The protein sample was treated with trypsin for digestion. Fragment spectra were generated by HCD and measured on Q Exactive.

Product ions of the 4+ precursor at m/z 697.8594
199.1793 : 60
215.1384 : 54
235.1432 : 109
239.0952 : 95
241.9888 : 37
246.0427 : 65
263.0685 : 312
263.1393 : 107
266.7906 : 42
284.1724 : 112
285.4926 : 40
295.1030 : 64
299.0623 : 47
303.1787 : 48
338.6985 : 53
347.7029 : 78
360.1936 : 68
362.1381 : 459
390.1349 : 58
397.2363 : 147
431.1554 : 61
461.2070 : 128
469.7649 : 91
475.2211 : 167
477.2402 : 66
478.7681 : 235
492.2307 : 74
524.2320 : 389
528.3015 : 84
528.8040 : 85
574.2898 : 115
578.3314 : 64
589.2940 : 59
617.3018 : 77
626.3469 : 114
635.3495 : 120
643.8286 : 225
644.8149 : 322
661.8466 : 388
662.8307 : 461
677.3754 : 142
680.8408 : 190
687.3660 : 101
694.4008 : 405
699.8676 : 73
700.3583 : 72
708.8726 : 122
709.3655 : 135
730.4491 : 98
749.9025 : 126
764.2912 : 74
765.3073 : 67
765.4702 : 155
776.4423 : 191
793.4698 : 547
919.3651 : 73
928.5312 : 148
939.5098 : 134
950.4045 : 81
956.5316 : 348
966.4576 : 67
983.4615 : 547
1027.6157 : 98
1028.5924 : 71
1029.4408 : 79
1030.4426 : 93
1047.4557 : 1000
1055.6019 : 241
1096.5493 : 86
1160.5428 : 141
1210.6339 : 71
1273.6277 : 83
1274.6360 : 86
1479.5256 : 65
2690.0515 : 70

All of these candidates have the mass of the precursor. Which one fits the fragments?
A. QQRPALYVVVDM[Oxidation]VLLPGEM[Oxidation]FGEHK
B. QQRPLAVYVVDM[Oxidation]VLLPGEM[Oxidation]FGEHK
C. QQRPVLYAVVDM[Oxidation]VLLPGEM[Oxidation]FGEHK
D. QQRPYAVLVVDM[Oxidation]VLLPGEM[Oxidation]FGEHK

Candidate B: QQRPLAVYVVDM[Oxidation]VLLPGEM[Oxidation]FGEHK. A count of matched b and y ions gives 15 for A, 17 for B, 13 for C and 13 for D.

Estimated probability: 99%
Peak labels: 284.1724 = y2, 617.3018 = y5, 950.4045 = y8, 1047.4557 = y9, 524.2320 = y9 2+, 1160.5428 = y10, 1273.6277 = y11, 694.4008 = b6, 347.7029 = b6 2+, 793.4698 = b7, 397.2363 = b7 2+, 956.5316 = b8, 478.7681 = b8 2+, 1055.6019 = b9, 528.3015 = b9 2+, 635.3495 = b11 2+, 708.8726 = b12 2+, 983.4615 = y9-CH4SO, 1029.4408 = y9-H2O, 1030.4426 = y9-NH3, 492.2307 = y9-CH4SO 2+, 1096.5493 = y10-CH4SO, 303.1787 = b5-H2O 2+, 677.3754 = b6-NH3, 338.6985 = b6-H2O 2+, 776.4423 = b7-NH3, 939.5098 = b8-NH3, 469.7649 = b8-H2O 2+, 626.3469 = b11-H2O 2+, 699.8676 = b12-H2O 2+, 700.3583 = b12-NH3 2+, 765.4702 = a7, 928.5312 = a8, 235.1432 = internal VY-CO, 263.0685 = internal DM[Oxidation], 263.1393 = internal VY, 360.1936 = internal M[Oxidation]VL, 362.1381 = internal VDM[Oxidation], 461.2070 = internal VVDM[Oxidation], 475.2211 = internal DM[Oxidation]VL, 528.8040 = b9 2+ 13C, 1274.6360 = y11 13C